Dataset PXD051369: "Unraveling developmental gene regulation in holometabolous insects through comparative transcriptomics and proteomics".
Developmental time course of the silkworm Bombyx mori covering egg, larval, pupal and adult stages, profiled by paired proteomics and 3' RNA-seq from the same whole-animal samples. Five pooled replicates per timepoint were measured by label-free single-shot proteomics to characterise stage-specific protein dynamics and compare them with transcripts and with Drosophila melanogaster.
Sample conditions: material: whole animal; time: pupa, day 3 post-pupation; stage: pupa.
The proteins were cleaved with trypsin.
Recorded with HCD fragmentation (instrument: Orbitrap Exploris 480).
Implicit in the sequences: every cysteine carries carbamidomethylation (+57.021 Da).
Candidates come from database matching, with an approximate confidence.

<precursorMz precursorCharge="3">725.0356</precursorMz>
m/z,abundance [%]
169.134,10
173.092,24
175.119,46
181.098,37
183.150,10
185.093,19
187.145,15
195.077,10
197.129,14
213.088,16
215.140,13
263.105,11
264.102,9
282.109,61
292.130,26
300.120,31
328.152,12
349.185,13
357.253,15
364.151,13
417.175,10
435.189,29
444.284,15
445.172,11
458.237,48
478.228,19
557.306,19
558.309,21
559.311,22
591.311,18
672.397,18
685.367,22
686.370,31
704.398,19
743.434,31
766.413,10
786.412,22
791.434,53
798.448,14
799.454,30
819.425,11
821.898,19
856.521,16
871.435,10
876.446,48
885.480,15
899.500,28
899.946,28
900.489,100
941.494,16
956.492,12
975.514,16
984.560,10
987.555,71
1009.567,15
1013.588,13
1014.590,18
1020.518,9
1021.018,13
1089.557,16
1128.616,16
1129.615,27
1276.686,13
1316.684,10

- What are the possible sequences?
  YQTLVDHNLNVGDLLESSR [confident]

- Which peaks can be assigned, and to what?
  175.12 = y1 | 292.13 = b2 | 349.19 = y3 | 478.23 = y4 | 591.31 = y5 | 704.40 = y6 | 819.43 = y7 | 876.45 = y8 | 941.49 = y17^2+ | 975.51 = y9 | 1089.56 = y10 | 1316.68 = y12
Likely co-fragmented peptide: RTQLTGEVVYNDHEVGLQIALDSPIK [z=4] - 357.25 = y3 | 444.28 = y4 | 559.31 = y5 | 672.40 = y6 | 743.43 = y7 | 786.41 = b7 | 856.52 = y8 | 885.48 = b8